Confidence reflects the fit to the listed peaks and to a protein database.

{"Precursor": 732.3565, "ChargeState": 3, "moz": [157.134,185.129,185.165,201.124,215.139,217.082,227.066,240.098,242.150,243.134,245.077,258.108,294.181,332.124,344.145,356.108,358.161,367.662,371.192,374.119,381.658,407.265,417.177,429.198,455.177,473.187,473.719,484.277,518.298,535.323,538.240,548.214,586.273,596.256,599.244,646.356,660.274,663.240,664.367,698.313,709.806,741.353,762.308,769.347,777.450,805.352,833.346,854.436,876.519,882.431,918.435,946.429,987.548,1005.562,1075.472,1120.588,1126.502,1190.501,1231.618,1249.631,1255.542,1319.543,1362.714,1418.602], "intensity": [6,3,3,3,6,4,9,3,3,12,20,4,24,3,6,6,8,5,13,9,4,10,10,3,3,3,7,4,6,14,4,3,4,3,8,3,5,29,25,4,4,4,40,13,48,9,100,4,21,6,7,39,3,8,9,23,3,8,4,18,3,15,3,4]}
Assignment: REM[Oxidation]DDVAIEDEVLEQLFK [confident]
Cleavages seen: 13 of 17; Source protein: Nibrin (NBN, O60934); Location: 551-568; Protein's organism: Homo sapiens
Ions assigned: b7 at 833.346, y6 at 777.450, b6 at 762.308, b8 at 946.429, b5 at 663.240, y5 at 664.367, y2 at 294.181, y9 at 1120.588, y7 at 876.519, int(ED) at 245.077, y10 at 1249.631, b11 at 1319.543, y4 at 535.323, b7-CH4SO at 769.347, int(LEQ) at 371.192, int(IE) at 243.134, y3 at 407.265, b7^2 at 417.177, int(EDE) at 374.119, a7 at 805.352, int(ED-H2O) at 227.066, b9 at 1075.472, y8 at 1005.562, int(IED) at 358.161, b5-CH4SO at 599.244, b10 at 1190.501, b8^2 at 473.719, a8 at 918.435, b8-CH4SO at 882.431, y4-NH3 at 518.298, int(DEV) at 344.145, int(AI-CO) at 157.134, int(IE-CO) at 215.139, int(EDE-H2O) at 356.108, b11^2 at 660.274, b6-CH4SO at 698.313, y10-H2O at 1231.618, int(ED-CO) at 217.082, int(EQ) at 258.108, b9^2 at 538.240, int(LEQL) at 484.277, b12^2 at 709.806, b12 at 1418.602, b6^2 at 381.658, int(EQ-H2O) at 240.098, b10-CH4SO at 1126.502, int(AI) at 185.129, y5-H2O at 646.356, y11 at 1362.714, b4 at 548.214, y8-H2O at 987.548, int(AIED) at 429.198, b11-CH4SO at 1255.542, int(EDEV) at 473.187, b5^2 at 332.124, int(QL) at 242.150

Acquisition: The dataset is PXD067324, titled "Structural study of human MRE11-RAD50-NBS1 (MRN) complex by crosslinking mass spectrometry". Biological source: Homo sapiens. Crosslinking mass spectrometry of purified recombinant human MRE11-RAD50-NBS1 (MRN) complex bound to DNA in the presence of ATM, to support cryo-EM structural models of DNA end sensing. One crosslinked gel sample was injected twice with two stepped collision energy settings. Protease: trypsin. Instrument for these spectra: Orbitrap Exploris 480. Processing: isotope clusters collapsed and converted to charge 1; other peaks left as measured.